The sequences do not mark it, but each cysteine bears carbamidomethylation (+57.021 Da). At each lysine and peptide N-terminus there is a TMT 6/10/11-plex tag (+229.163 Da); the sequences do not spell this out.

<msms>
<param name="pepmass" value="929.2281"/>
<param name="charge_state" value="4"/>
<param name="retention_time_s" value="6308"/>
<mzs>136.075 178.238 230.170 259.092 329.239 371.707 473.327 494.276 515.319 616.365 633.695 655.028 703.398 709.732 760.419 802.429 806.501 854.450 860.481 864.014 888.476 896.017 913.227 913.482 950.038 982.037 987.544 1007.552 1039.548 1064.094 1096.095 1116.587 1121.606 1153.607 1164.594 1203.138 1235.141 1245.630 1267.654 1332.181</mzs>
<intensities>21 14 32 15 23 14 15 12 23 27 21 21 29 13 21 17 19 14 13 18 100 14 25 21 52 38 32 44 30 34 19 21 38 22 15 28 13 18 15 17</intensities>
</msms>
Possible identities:
#1 VWTSGQVEEYDLDGDDINSRVEM(ox)KPK | 0.99
PTMs: oxidation on M23; Precursor error: -0.8 ppm; Matched intensity: 82%; Bond coverage: 15 of 25; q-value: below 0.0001; Protein: Aquaporin-1 (AQP1, A0ABI7XLC5); Position in protein: 269-294; Organism: Felis catus; Stretches of unproven order: G14-D15, D16-K24, P25-K26
Peak labels: 888.476 -> b6, 950.038 -> y13-CH4SO++, 1007.552 -> y14-CH4SO++, 1121.606 -> y16-CH4SO++, 982.037 -> y13++, 1064.094 -> y15-CH4SO++, 230.170 -> cleaved tag, 987.544 -> b7, 1039.548 -> y14++, 703.398 -> b4, 1203.138 -> y17-CH4SO++, 616.365 -> b3, 913.227 -> parent-CH4SO++++, 329.239 -> b1, 515.319 -> b2, 1153.607 -> y16++, 655.028 -> y13+++, 1116.587 -> b8, 760.419 -> b5, 136.075 -> Y immonium, 913.482 -> parent-CH4SO++++ M+1, 1096.095 -> y15++, 1245.630 -> b9, 864.014 -> y11-CH4SO++, 259.092 -> internal EE, 473.327 -> y2, 896.017 -> y11++, 860.481 -> a6, 1235.141 -> y17++

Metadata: Sample from Felis catus. Experimental condition: material: kidney medulla. Digestion enzyme: trypsin. Source instrument: Orbitrap Fusion Lumos.